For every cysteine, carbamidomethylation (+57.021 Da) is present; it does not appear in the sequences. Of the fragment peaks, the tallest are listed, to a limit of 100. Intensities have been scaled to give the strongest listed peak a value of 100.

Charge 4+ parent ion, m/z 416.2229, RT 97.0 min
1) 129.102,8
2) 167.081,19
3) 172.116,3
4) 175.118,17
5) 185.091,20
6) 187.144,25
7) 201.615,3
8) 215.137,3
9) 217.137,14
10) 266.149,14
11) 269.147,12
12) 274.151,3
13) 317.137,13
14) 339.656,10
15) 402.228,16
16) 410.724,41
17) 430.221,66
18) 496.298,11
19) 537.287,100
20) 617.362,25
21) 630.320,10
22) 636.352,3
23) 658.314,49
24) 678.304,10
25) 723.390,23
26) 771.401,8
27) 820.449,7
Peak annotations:
- internal PS-H2O, 167.08
- y1, 175.12
- internal PS, 185.09
- y4++, 269.15
- y7+++, 274.15
- b2, 317.14
- a3, 402.23
- y7++, 410.72
- b3, 430.22
- y4, 537.29
- a5, 630.32
- y5, 636.35
- b5, 658.31
- y6, 723.39
- b6, 771.40
- y7, 820.45
Assignment: RCLPMLAPSVPHQR
Estimated confidence: very high, 99%
Elemental formula: C71H120N24O18S2
Matched intensity: 76%
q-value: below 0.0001
Protein match: 6-phosphogluconolactonase (pgl, Q88P30)
Residues: 174-187
Order taken from the database: R1-C2, P4-M5, P11-Q13

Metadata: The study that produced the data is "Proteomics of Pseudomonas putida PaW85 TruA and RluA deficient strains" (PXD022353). This sample is of Pseudomonas putida KT2440 origin. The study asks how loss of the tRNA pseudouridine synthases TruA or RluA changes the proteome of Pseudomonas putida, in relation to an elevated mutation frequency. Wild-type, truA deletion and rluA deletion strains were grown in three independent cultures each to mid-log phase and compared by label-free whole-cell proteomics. The sample: strain: PaW85 (KT2440 isogenic); material: whole cells; genotype: rluA deletion; medium: M9 glucose + casamino acids; time: mid-log phase. Proteins were subjected to digestion with trypsin. Mass spectrometer used: LTQ Orbitrap XL.